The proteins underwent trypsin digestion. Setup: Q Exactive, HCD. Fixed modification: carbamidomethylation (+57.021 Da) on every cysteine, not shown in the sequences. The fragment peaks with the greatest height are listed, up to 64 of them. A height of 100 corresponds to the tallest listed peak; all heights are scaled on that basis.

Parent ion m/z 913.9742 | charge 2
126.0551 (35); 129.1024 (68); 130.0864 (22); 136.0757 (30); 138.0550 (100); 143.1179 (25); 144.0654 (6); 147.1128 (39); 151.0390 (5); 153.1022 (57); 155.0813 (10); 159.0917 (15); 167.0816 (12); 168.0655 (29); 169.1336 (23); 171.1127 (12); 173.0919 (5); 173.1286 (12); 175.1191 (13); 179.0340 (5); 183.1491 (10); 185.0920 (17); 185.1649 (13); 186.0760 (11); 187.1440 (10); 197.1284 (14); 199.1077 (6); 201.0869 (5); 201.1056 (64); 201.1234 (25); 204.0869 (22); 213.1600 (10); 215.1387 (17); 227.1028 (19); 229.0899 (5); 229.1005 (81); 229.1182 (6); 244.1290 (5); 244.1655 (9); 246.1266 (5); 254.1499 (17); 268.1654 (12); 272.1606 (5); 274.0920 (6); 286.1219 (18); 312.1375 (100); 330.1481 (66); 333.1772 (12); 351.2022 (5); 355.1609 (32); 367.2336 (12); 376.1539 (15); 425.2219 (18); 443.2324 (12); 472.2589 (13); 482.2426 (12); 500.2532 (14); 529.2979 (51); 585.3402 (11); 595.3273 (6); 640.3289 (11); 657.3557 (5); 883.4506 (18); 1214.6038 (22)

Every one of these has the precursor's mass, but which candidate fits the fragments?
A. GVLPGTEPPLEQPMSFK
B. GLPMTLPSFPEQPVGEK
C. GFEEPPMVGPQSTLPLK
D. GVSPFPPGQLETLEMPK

B. In terms of matched b and y ions, the counts are 2 for A, 9 for B, 1 for C and 3 for D.

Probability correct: 99%
Annotation: y1-H2O (129.1024) | y1-NH3 (130.0864) | a2 (143.1179) | y1 (147.1128) | b2-H2O (153.1022) | b2 (171.1127) | internal-PVG (254.1499) | b3 (268.1654) | internal-PMT-H2O (312.1375) | internal-PMT (330.1481) | y3 (333.1772) | internal-PEQ (355.1609) | internal-LPMT (443.2324) | a5 (472.2589) | b5-H2O (482.2426) | b5 (500.2532) | y5 (529.2979) | b6-H2O (595.3273) | y6-NH3 (640.3289) | y6 (657.3557) | y8 (883.4506) | y11 (1214.6038)